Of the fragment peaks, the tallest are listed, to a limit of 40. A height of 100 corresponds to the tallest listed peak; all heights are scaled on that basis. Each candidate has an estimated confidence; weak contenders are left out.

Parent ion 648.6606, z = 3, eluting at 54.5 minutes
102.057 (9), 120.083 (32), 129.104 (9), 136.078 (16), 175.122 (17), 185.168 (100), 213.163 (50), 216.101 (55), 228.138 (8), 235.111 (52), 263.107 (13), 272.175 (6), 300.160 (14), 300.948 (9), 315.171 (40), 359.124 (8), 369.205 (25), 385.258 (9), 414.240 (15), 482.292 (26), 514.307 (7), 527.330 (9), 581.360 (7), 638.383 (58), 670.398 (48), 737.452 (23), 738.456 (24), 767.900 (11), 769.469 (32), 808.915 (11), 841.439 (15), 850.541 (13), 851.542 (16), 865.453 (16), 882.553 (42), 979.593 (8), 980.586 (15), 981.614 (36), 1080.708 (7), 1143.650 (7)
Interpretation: DFFAQNDKDVELEFVK [low]
Neutral mass: 1942.960 Da
Identified fragments:
- imm. F, 120.083
- a2, 235.111
- b2, 263.107
- y13(2+), 767.900
- y14(2+), 841.439

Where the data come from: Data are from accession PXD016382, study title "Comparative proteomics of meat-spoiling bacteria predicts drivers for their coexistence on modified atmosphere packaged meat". Sample conditions: material: bacterial cells; medium: meat simulation medium; time: exponential growth phase. Digestion protease: trypsin. Precursors were fragmented using HCD; instrument: Q Exactive HF-X.